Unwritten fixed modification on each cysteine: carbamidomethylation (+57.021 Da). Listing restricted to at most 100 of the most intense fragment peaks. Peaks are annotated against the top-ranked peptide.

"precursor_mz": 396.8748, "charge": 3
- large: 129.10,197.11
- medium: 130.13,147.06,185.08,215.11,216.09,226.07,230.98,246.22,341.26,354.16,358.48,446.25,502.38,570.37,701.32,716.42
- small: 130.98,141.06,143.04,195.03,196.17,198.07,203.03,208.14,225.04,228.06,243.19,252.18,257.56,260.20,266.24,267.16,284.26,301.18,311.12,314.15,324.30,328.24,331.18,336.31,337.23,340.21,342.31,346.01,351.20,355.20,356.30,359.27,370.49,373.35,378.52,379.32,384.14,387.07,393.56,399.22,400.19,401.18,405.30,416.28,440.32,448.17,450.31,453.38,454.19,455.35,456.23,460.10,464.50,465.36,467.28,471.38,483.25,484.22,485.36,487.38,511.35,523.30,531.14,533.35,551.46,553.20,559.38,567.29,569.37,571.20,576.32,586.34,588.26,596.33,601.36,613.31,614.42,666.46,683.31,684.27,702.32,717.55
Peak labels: y1 +K = 147.06 | y2 +V = 246.22 | y4 +KI = 487.38 | y5 +N = 601.36 | y5²⁺ = 301.18 | y6 +D = 716.42 | b2 +EI = 243.19 | b5 +DDD = 588.26 | y1-H2O = 129.10 | y3-H2O = 341.26 | b3-H2O = 340.21 | a2 = 215.11 | y6 isotope = 717.55
Proposed sequence: EIDDDNKIVK
Confidence: confident
Runners-up: nothing close
Modifications: none
Calculated mass: 1187.6034 Da
Error: -0.7 ppm
Backbone bonds with an ion: 6 of 9

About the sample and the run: Species: Arabidopsis thaliana. Experimental condition: treatment: CLE45 peptide; material: roots; dose: 20 nM; time: 3 h treatment; extract: anti-GFP immunoprecipitate, gel lane 15-250 kDa. Proteins were digested with trypsin. Measurements were performed with Orbitrap Fusion as the instrument. The fragment scans are low resolution (about ±0.5 m/z).